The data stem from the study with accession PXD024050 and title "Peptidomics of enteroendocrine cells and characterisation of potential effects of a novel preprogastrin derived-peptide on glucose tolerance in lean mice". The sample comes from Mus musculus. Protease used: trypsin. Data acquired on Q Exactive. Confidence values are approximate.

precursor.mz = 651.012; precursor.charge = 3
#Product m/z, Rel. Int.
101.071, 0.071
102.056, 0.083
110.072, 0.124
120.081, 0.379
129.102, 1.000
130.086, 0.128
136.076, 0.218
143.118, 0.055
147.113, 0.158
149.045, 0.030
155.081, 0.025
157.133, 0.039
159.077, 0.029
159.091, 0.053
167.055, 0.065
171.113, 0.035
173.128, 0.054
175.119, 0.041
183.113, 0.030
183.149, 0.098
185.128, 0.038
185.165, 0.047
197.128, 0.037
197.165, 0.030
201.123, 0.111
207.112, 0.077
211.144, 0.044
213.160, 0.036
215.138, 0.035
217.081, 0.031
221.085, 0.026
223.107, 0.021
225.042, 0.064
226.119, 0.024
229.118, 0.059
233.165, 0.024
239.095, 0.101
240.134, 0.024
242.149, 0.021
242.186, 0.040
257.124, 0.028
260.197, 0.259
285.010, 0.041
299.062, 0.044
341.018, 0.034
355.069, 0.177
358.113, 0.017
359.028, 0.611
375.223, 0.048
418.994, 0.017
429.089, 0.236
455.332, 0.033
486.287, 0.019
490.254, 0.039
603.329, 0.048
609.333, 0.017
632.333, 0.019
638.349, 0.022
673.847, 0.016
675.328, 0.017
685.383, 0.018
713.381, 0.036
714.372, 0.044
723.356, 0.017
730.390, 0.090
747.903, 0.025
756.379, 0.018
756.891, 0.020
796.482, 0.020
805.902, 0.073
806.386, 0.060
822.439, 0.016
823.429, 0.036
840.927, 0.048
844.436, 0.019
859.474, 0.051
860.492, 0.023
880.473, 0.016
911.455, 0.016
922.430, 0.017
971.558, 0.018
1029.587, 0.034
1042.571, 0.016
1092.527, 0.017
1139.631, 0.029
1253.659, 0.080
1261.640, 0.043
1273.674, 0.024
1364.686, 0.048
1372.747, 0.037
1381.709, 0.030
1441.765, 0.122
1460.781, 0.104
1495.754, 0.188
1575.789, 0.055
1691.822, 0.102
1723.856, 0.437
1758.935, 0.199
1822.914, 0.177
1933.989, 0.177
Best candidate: KVLDSFCEGLKQLDDLK - 99%
Modified residues: none
Monoisotopic mass: 1950.0132 Da
Bonds covered: 12 of 16
Taxon: Bos taurus
Measured neutral mass: 1950.014 Da
Annotation: 147.113 (y_1) | 260.197 (y_2) | 375.223 (y_3) | 490.254 (y_4) | 603.329 (y_5) | 859.474 (y_7) | 1029.587 (y_9) | 1261.640 (y_11) | 1495.754 (y_13) | 805.902 (y_14^2+) | 1723.856 (y_15) | 1822.914 (y_16) | 922.430 (b_8) | 1092.527 (b_10) | 1691.822 (b_15) | 129.102 (y_1-H2O) | 130.086 (y_1-NH3) | 242.186 (y_2-H2O) | 713.381 (y_6-H2O) | 714.372 (y_6-NH3) | 211.144 (b_2-NH3) | 101.071 (imm(Q)) | 102.056 (imm(E)) | 120.081 (imm(F))